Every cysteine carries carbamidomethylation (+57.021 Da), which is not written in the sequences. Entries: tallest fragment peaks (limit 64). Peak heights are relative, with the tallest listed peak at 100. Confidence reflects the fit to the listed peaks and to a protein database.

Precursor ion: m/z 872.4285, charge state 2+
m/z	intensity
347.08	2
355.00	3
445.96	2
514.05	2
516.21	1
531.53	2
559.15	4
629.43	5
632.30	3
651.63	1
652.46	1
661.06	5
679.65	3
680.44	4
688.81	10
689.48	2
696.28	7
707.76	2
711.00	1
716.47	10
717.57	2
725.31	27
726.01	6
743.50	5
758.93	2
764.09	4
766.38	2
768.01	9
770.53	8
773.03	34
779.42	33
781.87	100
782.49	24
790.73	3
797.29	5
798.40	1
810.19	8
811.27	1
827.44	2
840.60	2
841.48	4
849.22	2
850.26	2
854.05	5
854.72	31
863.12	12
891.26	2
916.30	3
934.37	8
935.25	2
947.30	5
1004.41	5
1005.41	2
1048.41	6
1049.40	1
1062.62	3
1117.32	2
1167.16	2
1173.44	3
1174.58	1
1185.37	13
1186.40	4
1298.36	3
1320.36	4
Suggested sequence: ADCVIHTHKEEELY
Match probability: 0.99
Could also be: none
Modified residues: only the fixed ones
Chemical formula: C75H114N20O26S
Monoisotopic mass: 1742.7934 Da
Precursor error: +28.1 ppm
Intensity explained: 63%
Cleavages seen: 8 of 13
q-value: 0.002
Neutral mass: 1742.842 Da
Order not shown by the fragments: A1-D2, V4-I5, K9-E12
Identified fragments:
- 347.08: b3
- 559.15: b5
- 696.28: b6
- 716.47: b12-H2O++
- 725.31: b12++
- 770.53: y12-H2O++
- 773.03: b13-H2O++
- 779.42: y12++
- 781.87: b13++
- 797.29: b7
- 798.40: b7 isotope
- 810.19: y6
- 811.27: y6 isotope
- 863.12: parent-H2O++
- 916.30: b8-H2O
- 934.37: b8
- 935.25: b8 isotope
- 947.30: y7
- 1048.41: y8
- 1049.40: y8 isotope
- 1173.44: b10-H2O
- 1174.58: b10-H2O isotope
- 1185.37: y9
- 1186.40: y9 isotope

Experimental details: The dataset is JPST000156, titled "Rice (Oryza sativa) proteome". The sample comes from Oryza sativa. Sample conditions: material: undifferentiated cultured cells; extract: tryptic digest; fraction: SCX fraction 5. The proteins were cleaved with trypsin. Spectra from LTQ Orbitrap. Fragment tolerance: 0.5 m/z.